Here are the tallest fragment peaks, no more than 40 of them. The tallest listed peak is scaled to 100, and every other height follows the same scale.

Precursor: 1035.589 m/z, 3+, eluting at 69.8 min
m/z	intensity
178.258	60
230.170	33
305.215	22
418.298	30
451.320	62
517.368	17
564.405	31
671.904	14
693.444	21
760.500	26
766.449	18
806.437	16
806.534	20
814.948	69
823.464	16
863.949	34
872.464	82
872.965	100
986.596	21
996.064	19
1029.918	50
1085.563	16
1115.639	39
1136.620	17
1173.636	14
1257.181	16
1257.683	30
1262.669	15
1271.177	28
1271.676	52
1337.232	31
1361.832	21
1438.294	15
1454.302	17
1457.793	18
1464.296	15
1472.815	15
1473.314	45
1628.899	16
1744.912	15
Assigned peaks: {"872.965": "b12^2 isotope", "872.464": "b12^2", "814.948": "b11^2", "451.320": "y1", "1271.676": "b21^2 isotope", "1029.918": "p-17^3", "1115.639": "b7", "863.949": "b12-17^2", "564.405": "y2", "418.298": "b1", "1271.177": "b21^2", "760.500": "b4", "305.215": "tag ion", "986.596": "b6", "693.444": "y3", "1361.832": "y11", "806.534": "y4", "517.368": "b2", "1628.899": "b11", "806.437": "b11-17^2", "1262.669": "b21-17^2"}
Peptide: (+304.21)-IVSRPEELREDDVGTGAGLLEIK(+304.21)
How sure: 99%
Molecular formula: C123[13C]14H232N32[15N]4O44
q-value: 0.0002
Protein's organism: Mus musculus
Observed mass: 3103.745 Da

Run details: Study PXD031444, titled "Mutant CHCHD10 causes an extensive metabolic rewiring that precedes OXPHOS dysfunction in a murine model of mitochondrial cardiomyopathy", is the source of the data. Sample source (organism): Mus musculus. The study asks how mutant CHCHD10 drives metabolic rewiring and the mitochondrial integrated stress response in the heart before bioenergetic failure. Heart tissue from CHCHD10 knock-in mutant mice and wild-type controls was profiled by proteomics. Conditions of this sample: material: heart. The digest was prepared with trypsin. Acquisition details: instrument Orbitrap Fusion Lumos, fragmentation HCD.